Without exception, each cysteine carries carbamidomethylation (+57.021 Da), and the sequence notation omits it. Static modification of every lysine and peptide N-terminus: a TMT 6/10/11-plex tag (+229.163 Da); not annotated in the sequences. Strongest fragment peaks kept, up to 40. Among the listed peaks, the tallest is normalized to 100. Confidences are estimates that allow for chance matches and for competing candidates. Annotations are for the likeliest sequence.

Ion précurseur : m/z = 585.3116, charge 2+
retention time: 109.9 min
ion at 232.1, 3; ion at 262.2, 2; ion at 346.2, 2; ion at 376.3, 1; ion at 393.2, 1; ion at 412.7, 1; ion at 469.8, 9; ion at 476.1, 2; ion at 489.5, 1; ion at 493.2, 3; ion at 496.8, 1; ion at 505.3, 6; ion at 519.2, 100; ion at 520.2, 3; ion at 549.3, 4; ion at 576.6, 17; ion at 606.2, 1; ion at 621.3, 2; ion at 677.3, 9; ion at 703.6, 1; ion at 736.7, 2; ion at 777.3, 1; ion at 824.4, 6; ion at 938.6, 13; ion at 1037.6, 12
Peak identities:
y(2) +VN 232.1
y(3) +N 346.2
y(4) +F 493.2
y(6) +GA 621.3
b(1) +Y 393.2
b(3) +GV 549.3
b(4) +G 606.2
b(5) +A 677.3
b(6) +F 824.4
b(7) +N 938.6
b(8) +V 1037.6
y(4)-NH3 476.1
parent-H2O++ 576.6
Sequence: YGVGAFNVN - secure, 99%
Mods: only the fixed ones; Formula: C51[13C]4H81N12[15N]O15; Calculated monoisotopic mass: 1168.6080 Da; Precursor error: +0.6 ppm; Intensity explained: 37%; Cleavages seen: 7 of 8; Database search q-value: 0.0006; Protein: fructose-bisphosphate aldolase (FBA, A0SNW9); Position in protein: 18-26; Protein's organism: Paratrimastix pyriformis; Observed mass: 1168.609 Da; Termini: one end was not made by the enzyme

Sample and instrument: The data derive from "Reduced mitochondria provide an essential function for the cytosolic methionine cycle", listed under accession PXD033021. Sample: Paratrimastix pyriformis. Cleavage enzyme: trypsin. Spectra were recorded on Orbitrap Fusion using CID fragmentation. Fragment tolerance: 0.5 m/z.